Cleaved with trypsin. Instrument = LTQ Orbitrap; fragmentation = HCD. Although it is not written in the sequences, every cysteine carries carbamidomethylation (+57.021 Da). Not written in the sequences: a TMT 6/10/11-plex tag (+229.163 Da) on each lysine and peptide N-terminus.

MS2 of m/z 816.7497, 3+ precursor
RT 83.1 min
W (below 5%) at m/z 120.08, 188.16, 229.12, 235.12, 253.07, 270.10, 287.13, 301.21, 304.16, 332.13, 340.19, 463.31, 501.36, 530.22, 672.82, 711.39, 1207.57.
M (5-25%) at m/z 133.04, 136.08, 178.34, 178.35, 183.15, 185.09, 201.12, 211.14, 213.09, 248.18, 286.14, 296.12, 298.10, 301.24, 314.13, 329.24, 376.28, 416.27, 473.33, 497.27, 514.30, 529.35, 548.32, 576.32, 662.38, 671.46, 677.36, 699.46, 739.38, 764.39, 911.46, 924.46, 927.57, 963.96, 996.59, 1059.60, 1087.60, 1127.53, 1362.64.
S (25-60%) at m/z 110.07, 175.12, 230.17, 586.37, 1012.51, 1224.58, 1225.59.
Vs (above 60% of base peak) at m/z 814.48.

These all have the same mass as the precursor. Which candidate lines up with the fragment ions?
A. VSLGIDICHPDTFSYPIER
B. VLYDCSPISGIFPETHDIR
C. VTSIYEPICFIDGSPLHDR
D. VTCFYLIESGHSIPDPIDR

A: VSLGIDICHPDTFSYPIER.

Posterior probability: 99%
Assignments:
110.07	imm. H
120.08	imm. F
133.04	imm. C(cam)
136.08	imm. Y
175.12	y1
183.15	internal-PI-CO
185.09	internal-PD-CO
201.12	internal-SL
211.14	internal-PI
213.09	internal-PD
229.12	internal-ID
230.17	cleaved tag
235.12	internal-HP
270.10	internal-CH-CO
286.14	internal-GID
287.13	y2-NH3
296.12	internal-PDT-H2O
298.10	internal-CH
301.24	a1
304.16	y2
314.13	internal-PDT
329.24	b1
340.19	internal-PIE
416.27	b2
497.27	y4-NH3
501.36	a3
514.30	y4
529.35	b3
586.37	b4
671.46	a5
677.36	y5
699.46	b5
764.39	y6
814.48	b6
911.46	y7
927.57	b7
1012.51	y8
1059.60	a8
1087.60	b8
1127.53	y9
1224.58	y10
1225.59	y10+i